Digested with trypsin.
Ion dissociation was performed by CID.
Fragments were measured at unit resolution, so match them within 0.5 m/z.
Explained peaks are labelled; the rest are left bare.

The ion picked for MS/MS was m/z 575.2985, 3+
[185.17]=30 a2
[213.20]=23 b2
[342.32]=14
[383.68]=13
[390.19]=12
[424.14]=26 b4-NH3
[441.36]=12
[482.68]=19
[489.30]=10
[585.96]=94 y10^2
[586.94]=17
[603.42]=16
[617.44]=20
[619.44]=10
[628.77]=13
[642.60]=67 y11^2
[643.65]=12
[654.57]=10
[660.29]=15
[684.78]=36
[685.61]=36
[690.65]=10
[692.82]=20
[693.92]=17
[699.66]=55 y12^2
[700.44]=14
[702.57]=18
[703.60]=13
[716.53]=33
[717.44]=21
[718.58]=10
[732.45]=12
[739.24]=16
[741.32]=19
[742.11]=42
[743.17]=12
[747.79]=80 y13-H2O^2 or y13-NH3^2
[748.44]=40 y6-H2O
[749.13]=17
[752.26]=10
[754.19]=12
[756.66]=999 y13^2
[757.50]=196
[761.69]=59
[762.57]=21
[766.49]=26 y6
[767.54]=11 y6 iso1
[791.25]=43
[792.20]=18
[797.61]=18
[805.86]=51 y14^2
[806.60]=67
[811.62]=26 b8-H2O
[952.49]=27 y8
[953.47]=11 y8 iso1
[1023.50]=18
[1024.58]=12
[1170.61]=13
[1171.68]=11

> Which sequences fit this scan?
LVNNLFAGEYHTAFK
Probability correct: 99%

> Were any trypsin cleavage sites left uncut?
No missed cleavages.

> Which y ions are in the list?
y6, y8, y10, y11, y12, y13 and y14.